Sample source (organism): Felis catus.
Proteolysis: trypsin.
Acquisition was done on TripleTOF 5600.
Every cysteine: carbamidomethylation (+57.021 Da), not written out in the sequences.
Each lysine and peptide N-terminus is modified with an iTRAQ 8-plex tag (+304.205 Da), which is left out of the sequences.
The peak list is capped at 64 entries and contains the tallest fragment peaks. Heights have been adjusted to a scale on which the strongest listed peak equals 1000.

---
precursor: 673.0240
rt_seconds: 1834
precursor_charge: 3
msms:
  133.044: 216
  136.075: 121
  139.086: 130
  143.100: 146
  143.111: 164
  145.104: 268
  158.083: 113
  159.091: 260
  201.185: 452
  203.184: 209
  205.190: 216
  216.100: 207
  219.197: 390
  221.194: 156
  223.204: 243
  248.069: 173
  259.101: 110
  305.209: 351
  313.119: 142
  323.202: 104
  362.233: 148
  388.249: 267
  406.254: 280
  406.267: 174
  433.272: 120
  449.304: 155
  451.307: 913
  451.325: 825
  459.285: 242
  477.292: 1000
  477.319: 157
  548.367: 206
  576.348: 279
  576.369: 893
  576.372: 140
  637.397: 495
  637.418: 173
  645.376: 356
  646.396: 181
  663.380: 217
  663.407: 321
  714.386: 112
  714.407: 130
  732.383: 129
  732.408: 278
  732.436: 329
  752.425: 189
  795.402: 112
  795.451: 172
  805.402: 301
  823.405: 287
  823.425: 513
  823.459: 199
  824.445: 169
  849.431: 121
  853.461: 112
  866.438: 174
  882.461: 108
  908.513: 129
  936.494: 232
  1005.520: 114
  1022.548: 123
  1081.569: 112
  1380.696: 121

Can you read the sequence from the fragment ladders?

The precursor ion (m/z 673.0240, charge 3+) has a neutral mass of 2016.050 Da.

y-ion ladder, read starting at the C-terminus, from H2O plus a proton (19.018):
y1 451.325: +432.307 = K(+304.21)
y2 637.397: +186.072 = W
y3 752.425: +115.028 = D
y 1081.569: +329.144 = a gap, left open
Remainder from the last y ion to MH+: 935.49 = a gap, left open

b series, read from the N-terminus, starting from a proton (1.007):
b1 406.254: +405.247 = T with the terminal +304.21
b2 477.292: +71.038 = A
b3 576.369: +99.077 = V
b4 663.407: +87.038 = S
b5 823.425: +160.018 = C(+57.02)
b6 936.494: +113.069 = L/I

What the steps support is TAVSCL<gap 329.144>DWK; they leave the rest open. Any L could be I.

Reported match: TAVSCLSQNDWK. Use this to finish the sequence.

SQN accounts for the 329.144 gap (calc. 329.134).
Its calculated mass is 2016.056 Da, and the precursor gives 2016.050.

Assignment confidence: near certain, 99%
Matched peaks: y1 (451.325), y2 (637.397), y3 (752.425), y6 (1081.569), b1 (406.254), b2 (477.292), b3 (576.369), b4 (663.407), b5 (823.425), b6 (936.494), b10 (1380.696), y4-NH3 (849.431), b2-H2O (459.285), b4-H2O (645.376), b5-H2O (805.402), b7-H2O (1005.520), a2 (449.304), a3 (548.367), a6 (908.513), int(SC) (248.069), imm. C(cam) (133.044), imm. W (159.091)